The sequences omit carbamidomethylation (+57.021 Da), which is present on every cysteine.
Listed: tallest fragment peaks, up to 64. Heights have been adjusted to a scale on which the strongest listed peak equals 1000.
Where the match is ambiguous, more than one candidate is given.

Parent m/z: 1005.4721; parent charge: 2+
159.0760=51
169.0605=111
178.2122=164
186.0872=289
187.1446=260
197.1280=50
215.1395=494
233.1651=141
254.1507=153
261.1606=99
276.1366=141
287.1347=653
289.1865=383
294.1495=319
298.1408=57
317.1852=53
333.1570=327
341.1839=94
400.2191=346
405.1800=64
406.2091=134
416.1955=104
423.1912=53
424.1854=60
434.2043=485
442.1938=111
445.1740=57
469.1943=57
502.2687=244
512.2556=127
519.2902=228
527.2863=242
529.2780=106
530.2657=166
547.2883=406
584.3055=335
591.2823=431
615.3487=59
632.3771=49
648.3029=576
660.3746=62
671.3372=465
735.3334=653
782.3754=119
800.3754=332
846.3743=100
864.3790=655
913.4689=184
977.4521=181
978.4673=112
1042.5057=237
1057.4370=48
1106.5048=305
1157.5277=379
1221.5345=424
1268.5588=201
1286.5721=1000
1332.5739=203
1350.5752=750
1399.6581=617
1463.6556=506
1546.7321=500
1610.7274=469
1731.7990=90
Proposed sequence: ITGQFIEDEIESGPAEM(ox)K [99%]
Calculated mass: 2008.9299 Da
Precursor mass error: -0.1 ppm
Intensity explained: 86%
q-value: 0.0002
Neutral mass: 2008.930 Da
Order not fixed by the main ion series: I1-T2, G3-Q4, E9-I10, P14-A15, M17-K18
Peaks accounted for:
1286.5721 → y12-CH4SO
1350.5752 → y12
864.3790 → y8
287.1347 → int TGQ
735.3334 → y7
1399.6581 → y13-CH4SO
648.3029 → y6
1463.6556 → y13
1546.7321 → y14-CH4SO
215.1395 → b2
434.2043 → int TGQF
1610.7274 → y14
671.3372 → y7-CH4SO
591.2823 → y5
1221.5345 → y11
547.2883 → b5
1157.5277 → y11-CH4SO
400.2191 → b4
584.3055 → y6-CH4SO
800.3754 → y8-CH4SO
333.1570 → int GQF
294.1495 → y2
1106.5048 → y10
186.0872 → int GQ
187.1446 → a2
527.2863 → y5-CH4SO
1042.5057 → y10-CH4SO
519.2902 → a5
1332.5739 → y12-H2O
913.4689 → y9-CH4SO
530.2657 → b5-NH3
254.1507 → b3-H2O
233.1651 → int FI-CO
276.1366 → y2-H2O
529.2780 → b5-H2O
846.3743 → y8-H2O
261.1606 → int FI
1731.7990 → y16-CH4SO
405.1800 → y3-H2O
660.3746 → b6
445.1740 → int PAEM(ox)
298.1408 → int PAE
423.1912 → y3
159.0760 → int TG
197.1280 → b2-H2O
632.3771 → a6

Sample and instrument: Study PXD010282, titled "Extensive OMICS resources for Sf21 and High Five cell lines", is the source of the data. Species in the dataset: Spodoptera frugiperda and Trichoplusia ni. Sample details: strain: High Five; material: cells; extract: tryptic peptides, high pH reversed-phase prefractionated; method: MaxQuant Andromeda peak list, HCD FTMS. Protease for the digest: trypsin. Where isotope peaks gave a fragment's charge, it was converted to its singly charged m/z.